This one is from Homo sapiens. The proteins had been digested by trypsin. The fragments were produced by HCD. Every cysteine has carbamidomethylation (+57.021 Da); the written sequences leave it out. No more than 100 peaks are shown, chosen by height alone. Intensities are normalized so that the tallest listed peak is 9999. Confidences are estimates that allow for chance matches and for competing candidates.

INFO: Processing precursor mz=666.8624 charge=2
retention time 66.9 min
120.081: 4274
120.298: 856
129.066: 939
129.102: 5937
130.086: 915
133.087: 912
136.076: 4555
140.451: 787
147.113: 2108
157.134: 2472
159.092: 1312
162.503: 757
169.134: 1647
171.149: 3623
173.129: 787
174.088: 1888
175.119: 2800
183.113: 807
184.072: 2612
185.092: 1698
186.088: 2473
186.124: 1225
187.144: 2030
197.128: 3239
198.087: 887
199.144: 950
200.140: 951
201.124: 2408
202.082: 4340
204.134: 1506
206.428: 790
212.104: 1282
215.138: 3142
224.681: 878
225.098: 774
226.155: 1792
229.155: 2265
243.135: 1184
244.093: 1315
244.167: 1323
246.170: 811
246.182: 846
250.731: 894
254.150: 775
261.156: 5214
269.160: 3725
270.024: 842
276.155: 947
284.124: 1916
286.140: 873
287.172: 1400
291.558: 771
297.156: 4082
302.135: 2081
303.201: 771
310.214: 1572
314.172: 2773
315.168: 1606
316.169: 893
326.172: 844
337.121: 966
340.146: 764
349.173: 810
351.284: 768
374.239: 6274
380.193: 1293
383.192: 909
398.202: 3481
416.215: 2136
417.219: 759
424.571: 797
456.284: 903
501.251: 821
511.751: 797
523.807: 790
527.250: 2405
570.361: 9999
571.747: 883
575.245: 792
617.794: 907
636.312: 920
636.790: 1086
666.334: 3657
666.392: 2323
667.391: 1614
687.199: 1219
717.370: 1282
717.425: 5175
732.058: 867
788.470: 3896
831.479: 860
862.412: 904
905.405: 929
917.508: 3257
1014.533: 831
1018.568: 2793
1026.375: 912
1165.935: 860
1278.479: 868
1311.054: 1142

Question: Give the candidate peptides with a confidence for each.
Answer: {"[Carbamyl]-GTLTEAFPVLGGK": 0.99}

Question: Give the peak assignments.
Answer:
m/z 120.081: F immonium
m/z 129.102: y1-H2O
m/z 130.086: y1-NH3
m/z 147.113: y1
m/z 174.088: a2
m/z 184.072: b2-H2O
m/z 186.124: y2-H2O
m/z 202.082: b2
m/z 204.134: y2
m/z 261.156: y3
m/z 284.124: TEA-H2O internal
m/z 287.172: a3
m/z 297.156: b3-H2O
m/z 302.135: TEA internal
m/z 310.214: PVL internal
m/z 315.168: b3
m/z 374.239: y4
m/z 398.202: b4-H2O
m/z 416.215: b4
m/z 417.219: b4 iso1
m/z 456.284: y5-NH3
m/z 527.250: b5-H2O
m/z 570.361: y6
m/z 717.425: y7
m/z 788.470: y8
m/z 917.508: y9

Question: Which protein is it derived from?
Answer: Tripeptidyl-peptidase 2 (TPP2, P29144), residues 716 to 728.

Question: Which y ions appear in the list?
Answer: y1, y2, y3, y4, y6, y7, y8 and y9.

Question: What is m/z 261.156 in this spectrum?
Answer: The peak at m/z 261.156 belongs to y3, i.e. the last 3 residues (GGK), charge 1+.